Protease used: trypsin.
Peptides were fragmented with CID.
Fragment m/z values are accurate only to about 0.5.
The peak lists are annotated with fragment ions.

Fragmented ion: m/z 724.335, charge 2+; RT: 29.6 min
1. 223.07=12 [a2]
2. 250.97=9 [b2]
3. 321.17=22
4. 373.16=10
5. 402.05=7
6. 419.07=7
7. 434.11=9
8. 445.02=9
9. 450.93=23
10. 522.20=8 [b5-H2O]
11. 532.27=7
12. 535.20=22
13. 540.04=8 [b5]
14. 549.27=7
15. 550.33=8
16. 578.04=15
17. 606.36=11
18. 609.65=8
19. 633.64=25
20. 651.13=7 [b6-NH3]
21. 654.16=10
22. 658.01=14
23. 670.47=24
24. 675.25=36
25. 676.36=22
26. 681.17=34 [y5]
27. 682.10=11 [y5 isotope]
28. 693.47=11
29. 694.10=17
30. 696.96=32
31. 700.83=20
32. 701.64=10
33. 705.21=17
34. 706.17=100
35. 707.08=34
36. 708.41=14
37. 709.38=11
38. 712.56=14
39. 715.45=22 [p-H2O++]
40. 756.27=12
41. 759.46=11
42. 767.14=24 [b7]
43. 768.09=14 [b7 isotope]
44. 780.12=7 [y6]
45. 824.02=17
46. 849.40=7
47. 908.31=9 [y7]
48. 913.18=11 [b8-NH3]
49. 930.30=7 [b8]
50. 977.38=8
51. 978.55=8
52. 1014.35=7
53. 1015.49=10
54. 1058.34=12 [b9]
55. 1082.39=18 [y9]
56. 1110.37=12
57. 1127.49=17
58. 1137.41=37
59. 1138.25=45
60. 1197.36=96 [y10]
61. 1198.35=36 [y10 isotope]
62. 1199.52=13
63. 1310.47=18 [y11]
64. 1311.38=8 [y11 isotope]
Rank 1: HIDCAQVYQNEK
How sure: 99%
Other contenders: none found
PTMs: none; Formula: C61H94N18O21S; Cleavages seen: 8 of 11; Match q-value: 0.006; Precursor neutral mass: 1446.655 Da